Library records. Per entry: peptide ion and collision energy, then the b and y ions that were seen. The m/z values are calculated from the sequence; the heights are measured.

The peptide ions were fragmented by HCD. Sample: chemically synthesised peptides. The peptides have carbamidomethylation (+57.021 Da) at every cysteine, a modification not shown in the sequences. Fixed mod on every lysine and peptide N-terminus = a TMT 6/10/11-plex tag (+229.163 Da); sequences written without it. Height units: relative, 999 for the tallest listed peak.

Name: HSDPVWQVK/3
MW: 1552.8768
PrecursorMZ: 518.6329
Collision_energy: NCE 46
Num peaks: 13
184.1182 60 b1²⁺
227.6342 30 b2²⁺
285.1477 370 b3²⁺
333.6741 30 b4²⁺
367.2291 220 b1
376.2757 480 y1
454.2611 120 b2
475.3441 380 y2
569.2881 999 b3
603.4027 130 y3
666.3409 120 b4
765.4092 90 b5
789.4821 50 y4

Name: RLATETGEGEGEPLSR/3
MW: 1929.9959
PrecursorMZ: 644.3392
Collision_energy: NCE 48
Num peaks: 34
175.1190 629 y1
193.6393 220 b1²⁺
236.6475 60 y4²⁺
250.1813 30 b2²⁺
262.1510 220 y2
285.6999 50 b3²⁺
336.2237 80 b4²⁺
375.2350 150 y3
386.2713 160 b1
400.7450 260 b5²⁺
451.2689 100 b6²⁺
472.2878 999 y4
479.7796 150 b7²⁺
499.3554 40 b2
544.3009 180 b8²⁺
570.3925 50 b3
572.8116 180 b9²⁺
601.3304 50 y5
637.3329 90 b10²⁺
658.3519 250 y6
665.8436 100 b11²⁺
671.4402 30 b4
730.3649 20 b12²⁺
787.3945 40 y7
800.4828 50 b5
844.4159 150 y8
901.5305 20 b6
958.5519 30 b7
973.4585 20 y9
1030.4800 60 y10
1087.5945 30 b8
1131.5277 20 y11
1144.6160 20 b9
1330.6801 10 b11

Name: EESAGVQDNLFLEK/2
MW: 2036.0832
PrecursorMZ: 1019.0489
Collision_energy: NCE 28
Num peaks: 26
359.2128 406 b1
376.2757 999 y1
488.2554 593 b2
505.3183 531 y2
575.2874 343 b3
618.4024 437 y3
646.3245 500 b4
703.3460 281 b5
765.4708 437 y4
802.4144 562 b6
878.5549 156 y5
930.4730 250 b7
992.5978 937 y6
1045.4999 874 b8
1107.6248 219 y7
1159.5428 156 b9
1235.6833 343 y8
1272.6270 219 b10
1334.7517 62 y9
1391.7732 250 y10
1419.6953 187 b11
1462.8103 94 y11
1532.7794 125 b12
1549.8423 156 y12
1661.8220 187 b13
1678.8849 62 y13

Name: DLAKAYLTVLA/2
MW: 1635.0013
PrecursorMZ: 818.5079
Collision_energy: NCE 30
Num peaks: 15
203.1390 40 y2
345.1971 60 b1
458.2812 30 b2
479.3103 60 b5²⁺
529.3184 20 b3
560.8420 210 b6²⁺
617.3840 370 b7²⁺
667.9078 889 b8²⁺
717.4421 999 b9²⁺
773.9841 729 b10²⁺
886.5762 10 b4
957.6133 10 b5
1120.6766 20 b6
1233.7607 20 b7
1291.8187 10 y10

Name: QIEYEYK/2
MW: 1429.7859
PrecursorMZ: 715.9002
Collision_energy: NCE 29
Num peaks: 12
358.2288 999 b1
376.2757 390 y1
471.3128 649 b2
539.3391 659 y2
600.3555 789 b3
668.3817 360 y3
763.4188 280 b4
831.4450 739 y4
892.4614 589 b5
960.4876 739 y5
1055.5247 200 b6
1073.5717 939 y6

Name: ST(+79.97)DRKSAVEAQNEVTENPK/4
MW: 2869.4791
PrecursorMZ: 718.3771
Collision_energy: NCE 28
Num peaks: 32
237.1679 210 y2²⁺
294.1894 50 y3²⁺
358.7107 20 y4²⁺
376.2757 130 y1
385.1758 20 b4²⁺
409.2345 30 y5²⁺
473.3285 999 y2
498.2162 20 b2
504.9323 20 b9³⁺
563.8047 10 b5²⁺
571.2975 80 b11³⁺
587.3714 310 y3
609.3118 150 b12³⁺
613.2432 50 b3
652.3260 939 b13³⁺
685.3488 689 b14³⁺
692.3735 60 b8²⁺
716.4140 180 y4
719.0314 799 b15³⁺
756.8948 40 b9²⁺
762.0456 210 b16³⁺
791.7640 20 y17³⁺
792.4134 30 b10²⁺
800.0599 370 b17³⁺
817.4617 340 y5
856.4426 60 b11²⁺
913.4641 50 b12²⁺
916.5301 70 y6
977.9854 170 b13²⁺
1027.5197 100 b14²⁺
1142.5648 40 b16²⁺
1199.5862 20 b17²⁺

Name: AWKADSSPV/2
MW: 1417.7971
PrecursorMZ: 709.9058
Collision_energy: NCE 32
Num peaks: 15
215.1390 270 y2
301.2073 80 b1
302.1711 30 y3
458.2945 40 b4²⁺
487.2866 40 b2
515.8079 999 b5²⁺
559.3240 160 b6²⁺
602.8400 589 b7²⁺
651.3663 40 b8²⁺
844.5446 10 b3
932.5250 30 y7
1030.6086 20 b5
1117.6406 30 b6
1118.6044 50 y8
1204.6726 60 b7

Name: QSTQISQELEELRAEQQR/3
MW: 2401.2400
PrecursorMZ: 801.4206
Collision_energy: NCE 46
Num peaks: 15
175.1190 999 y1
303.1775 200 y2
358.2288 579 b1
431.2361 290 y3
445.2608 380 b2
450.7541 140 y7²⁺
515.2755 50 y8²⁺
546.3085 460 b3
560.2787 80 y4
631.3158 270 y5
674.3671 809 b4
787.4511 150 b5
874.4832 80 b6
1002.5417 30 b7
1114.5714 30 b17²⁺

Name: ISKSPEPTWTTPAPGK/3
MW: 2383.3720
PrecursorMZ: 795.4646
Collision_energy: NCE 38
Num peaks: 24
265.6786 140 y3²⁺
343.2543 120 b1
376.2757 200 y1
394.2757 50 b3²⁺
430.2863 70 b2
433.2972 200 y2
437.7917 120 b4²⁺
486.3181 20 b5²⁺
530.3500 999 y3
550.8394 290 b6²⁺
599.3658 90 b7²⁺
601.3871 180 y4
649.8896 110 b8²⁺
698.4398 290 y5
742.9293 20 b9²⁺
787.5442 80 b3
793.4531 10 b10²⁺
799.4875 50 y6
874.5762 70 b4
900.5352 30 y7
1086.6145 10 y8
1100.6716 100 b6
1284.7150 10 y10
1298.7720 20 b8